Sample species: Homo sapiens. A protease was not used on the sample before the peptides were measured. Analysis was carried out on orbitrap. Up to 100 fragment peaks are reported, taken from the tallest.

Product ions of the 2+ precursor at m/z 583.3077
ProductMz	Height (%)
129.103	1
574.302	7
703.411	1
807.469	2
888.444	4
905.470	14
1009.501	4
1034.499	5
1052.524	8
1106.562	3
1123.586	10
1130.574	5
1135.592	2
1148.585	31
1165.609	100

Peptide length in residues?
It has 9 residues.

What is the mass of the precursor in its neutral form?
1164.601 Da, from (m/z − 1.00728) × 2.

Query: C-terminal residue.
L/I = leucine or isoleucine.

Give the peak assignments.
y8 1009.501
b5 703.411
b7 905.470
b8 1034.499
b7-NH3 888.444
parent-H2O++ 574.302
parent 1165.609

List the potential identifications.
#1 RRFSRSDEL	very high, 99%

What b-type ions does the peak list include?
b5, b7 and b8.